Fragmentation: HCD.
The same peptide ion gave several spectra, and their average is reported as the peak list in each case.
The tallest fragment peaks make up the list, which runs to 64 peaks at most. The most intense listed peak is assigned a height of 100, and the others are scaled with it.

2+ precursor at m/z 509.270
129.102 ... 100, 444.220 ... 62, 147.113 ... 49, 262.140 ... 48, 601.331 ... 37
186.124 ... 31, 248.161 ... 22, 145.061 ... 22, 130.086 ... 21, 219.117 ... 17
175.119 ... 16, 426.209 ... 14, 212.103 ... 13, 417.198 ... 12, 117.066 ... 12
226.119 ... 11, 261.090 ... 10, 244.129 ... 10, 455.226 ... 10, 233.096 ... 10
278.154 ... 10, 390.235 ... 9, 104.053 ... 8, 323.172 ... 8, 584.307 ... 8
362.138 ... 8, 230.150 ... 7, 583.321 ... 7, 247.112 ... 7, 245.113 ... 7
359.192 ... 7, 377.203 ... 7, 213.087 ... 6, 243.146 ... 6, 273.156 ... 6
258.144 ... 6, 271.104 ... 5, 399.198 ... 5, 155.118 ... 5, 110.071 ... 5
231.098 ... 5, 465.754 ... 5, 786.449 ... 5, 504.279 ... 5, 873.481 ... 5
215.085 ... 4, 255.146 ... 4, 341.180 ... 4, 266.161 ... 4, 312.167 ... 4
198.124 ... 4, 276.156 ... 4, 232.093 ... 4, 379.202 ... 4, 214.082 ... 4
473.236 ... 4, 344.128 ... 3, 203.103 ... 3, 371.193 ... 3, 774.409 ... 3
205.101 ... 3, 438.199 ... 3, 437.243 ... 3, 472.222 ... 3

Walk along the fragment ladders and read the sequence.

The precursor has m/z 509.270 and charge 2+, which gives a neutral mass of 1016.525 Da.

The y ions, taken from the C-terminus, build up from water plus a proton (19.018):
y1 147.113: +128.095 = K
y2 262.140: +115.027 = D
y3 390.235: +128.095 = K
y4 504.279: +114.044 = N
y5 601.331: +97.052 = P
y7 786.449: +185.118 = a gap that may be G + K (this step gives no order)
y8 873.481: +87.032 = S
What is left from the last y ion to MH+: 144.05 = a gap that may be G + S (this step gives no order)

b ions in order from the N-terminus, measured from a proton (1.007):
b2 145.061: +144.054 = a gap that may be G + S (this step gives no order)
b3 232.093: +87.032 = S

What the steps support is (144.054 Da)S(185.118 Da)PNKDK; they leave the rest open.

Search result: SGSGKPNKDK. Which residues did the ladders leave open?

144.054 Da is SG, whose residues add up to 144.053.
185.118 Da is GK, whose residues add up to 185.116.
Peptide mass: 1016.525 Da (calculated).

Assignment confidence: high
Peaks accounted for:
117.07: a2
129.10: y1-H2O
130.09: y1-NH3
145.06: b2
147.11: y1
214.08: b3-H2O
232.09: b3
244.13: y2-H2O
245.11: y2-NH3
255.15: SGK-H2O internal
262.14: y2
271.10: b4-H2O
273.16: SGK internal
390.24: y3
399.20: b5-H2O
437.24: y8^2+
455.23: PNKD internal
465.75: y9^2+
504.28: y4
583.32: y5-H2O
584.31: y5-NH3
601.33: y5
786.45: y7
873.48: y8